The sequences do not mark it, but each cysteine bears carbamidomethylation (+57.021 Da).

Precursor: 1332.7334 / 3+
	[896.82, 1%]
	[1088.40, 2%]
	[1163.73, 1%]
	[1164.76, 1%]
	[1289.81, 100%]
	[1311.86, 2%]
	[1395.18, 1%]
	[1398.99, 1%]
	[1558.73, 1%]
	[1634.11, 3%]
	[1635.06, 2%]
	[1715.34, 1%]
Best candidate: NPQNIEALQQAGAMALLRPLLLDNVPSIQQSAALALGR selected as M+1 - 0.40; else NPQNIEALQQAGAMALLRPLLLDN[Deamidated]VPSIQQSAALALGR - 0.10
Deamidation and a 13C precursor both add about 1 Da.
Observed mass: 3995.178 Da (M+1 peak)
Assignments, assuming the first: nothing assigned

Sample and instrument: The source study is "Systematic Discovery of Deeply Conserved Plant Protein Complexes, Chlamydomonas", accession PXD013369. The sample originates from Chlamydomonas reinhardtii. Conditions of this sample: run type: fraction series; strain: UTEX 2337 (cell wall-less); material: whole cells; extract: nuclear extract (CelLytic PN kit); method: size exclusion fractionation (BioSep-SEC-s4000), Orbitrap Fusion; fraction: 27. The digesting enzyme was trypsin. Fragment tolerance: 0.5 m/z.